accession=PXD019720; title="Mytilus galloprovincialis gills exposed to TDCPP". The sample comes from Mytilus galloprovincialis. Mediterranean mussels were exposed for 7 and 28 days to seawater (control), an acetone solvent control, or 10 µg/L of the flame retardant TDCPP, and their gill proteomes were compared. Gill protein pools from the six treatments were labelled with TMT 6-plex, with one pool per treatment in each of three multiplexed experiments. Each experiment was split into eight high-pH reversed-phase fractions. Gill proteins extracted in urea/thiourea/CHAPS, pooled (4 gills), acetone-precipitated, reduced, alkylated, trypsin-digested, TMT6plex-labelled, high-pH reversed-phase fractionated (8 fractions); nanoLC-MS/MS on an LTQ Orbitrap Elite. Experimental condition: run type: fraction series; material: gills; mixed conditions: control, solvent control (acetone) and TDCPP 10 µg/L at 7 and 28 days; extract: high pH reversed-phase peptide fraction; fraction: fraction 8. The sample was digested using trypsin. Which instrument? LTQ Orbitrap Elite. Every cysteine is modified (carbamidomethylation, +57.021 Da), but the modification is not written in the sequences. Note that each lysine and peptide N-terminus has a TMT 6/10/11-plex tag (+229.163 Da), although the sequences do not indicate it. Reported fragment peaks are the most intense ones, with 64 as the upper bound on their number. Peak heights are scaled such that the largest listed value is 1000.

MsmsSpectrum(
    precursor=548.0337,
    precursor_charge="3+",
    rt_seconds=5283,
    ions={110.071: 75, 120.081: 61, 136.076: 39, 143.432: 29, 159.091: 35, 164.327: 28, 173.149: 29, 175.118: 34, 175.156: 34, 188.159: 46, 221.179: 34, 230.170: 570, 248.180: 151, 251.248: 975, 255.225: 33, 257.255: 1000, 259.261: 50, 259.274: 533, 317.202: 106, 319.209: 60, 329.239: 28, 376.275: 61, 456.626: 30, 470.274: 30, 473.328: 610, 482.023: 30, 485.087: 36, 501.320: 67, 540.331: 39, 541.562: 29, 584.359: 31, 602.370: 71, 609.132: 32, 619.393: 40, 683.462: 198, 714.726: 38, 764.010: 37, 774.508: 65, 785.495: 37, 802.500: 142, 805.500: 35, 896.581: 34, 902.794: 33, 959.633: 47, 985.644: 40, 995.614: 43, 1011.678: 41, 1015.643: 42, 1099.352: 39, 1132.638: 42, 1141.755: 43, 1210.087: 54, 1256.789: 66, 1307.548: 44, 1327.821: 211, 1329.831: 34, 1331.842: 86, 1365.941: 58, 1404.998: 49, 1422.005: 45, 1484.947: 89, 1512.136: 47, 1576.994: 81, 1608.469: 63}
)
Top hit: SLATKPIPK
Posterior probability: 99%
Modified residues: only the fixed ones; Chemical formula: C68[13C]12H139N14[15N]3O18; Cleavages seen: 6 of 8; Protein match: Mitochondria-eating protein C-terminal domain-containing protein (MGAL_10B048980, A0A8B6BW48); Position in protein: 279-287; Taxon: Mytilus galloprovincialis; Measured neutral mass: 1641.079 Da; Order not fixed by the main ion series: L2-A3, P6-I7
Ions assigned: 230.170 is intact tag; 317.202 is b(1); 376.275 is y(1); 473.328 is y(2); 501.320 is b(3); 584.359 is b(4)-H2O; 602.370 is b(4); 683.462 is y(4); 959.633 is b(5); 1141.755 is y(6)